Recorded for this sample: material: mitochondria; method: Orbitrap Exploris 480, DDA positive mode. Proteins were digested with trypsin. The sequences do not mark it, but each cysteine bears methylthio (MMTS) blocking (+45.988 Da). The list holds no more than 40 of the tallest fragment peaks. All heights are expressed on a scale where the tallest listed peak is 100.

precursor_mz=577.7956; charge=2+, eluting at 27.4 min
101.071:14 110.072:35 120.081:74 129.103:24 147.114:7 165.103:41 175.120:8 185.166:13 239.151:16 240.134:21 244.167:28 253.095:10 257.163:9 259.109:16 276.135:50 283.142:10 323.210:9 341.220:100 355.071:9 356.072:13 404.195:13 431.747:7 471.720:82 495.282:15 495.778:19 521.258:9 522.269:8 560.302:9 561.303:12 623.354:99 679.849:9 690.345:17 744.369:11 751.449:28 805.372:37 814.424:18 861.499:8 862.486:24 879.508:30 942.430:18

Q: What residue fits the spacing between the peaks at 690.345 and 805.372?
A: The difference is 115.027, which corresponds to aspartate (D), residue mass 115.027.

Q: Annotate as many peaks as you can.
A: {"110.072": "imm H", "175.120": "y1", "185.166": "a2", "471.720": "y8 2+", "521.258": "y9 2+", "561.303": "y5", "690.345": "y6", "805.372": "y7", "942.430": "y8"}

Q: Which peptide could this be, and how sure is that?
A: LVHDEGEISR
Estimated probability: 0.99

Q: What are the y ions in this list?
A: y1, y5, y6, y7, y8 and y9.

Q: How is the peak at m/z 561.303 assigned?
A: The peak at m/z 561.303 is the ion y5, which here means the last 5 residues (GEISR), charge 1+.

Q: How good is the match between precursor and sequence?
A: Theoretical m/z = 577.7937, thus error = +3.4 ppm.